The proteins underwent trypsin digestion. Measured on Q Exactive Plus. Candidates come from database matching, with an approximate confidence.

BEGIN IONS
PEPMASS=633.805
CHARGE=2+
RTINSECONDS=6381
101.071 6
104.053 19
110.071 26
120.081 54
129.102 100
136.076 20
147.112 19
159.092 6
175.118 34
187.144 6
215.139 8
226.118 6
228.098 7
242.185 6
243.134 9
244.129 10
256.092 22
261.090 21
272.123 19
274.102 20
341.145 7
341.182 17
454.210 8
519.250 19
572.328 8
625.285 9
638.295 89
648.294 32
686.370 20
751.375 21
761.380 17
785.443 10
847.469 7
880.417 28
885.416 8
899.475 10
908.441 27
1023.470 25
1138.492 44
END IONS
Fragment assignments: Imm-Q 101.07 | Imm-F 120.08 | y1+ 175.12 | b2-H2O+ 226.12 | b2+ 244.13 | b3-H2O+ 341.15 | y4+ 519.25 | precursor-NH3++ 625.29 | y5+ 648.29 | y6+ 761.38 | y7+ 908.44 | y8+ 1023.47 | y9+ 1138.49
Peptide matches:
1. KDDFLEQSER (0.99)
Chemical formula: C53H83N15O21 | Monoisotopic mass: 1265.5888 Da | Bond coverage: 7 of 9 | Observed mass: 1265.595 Da | Order not shown by the fragments: Q7-E9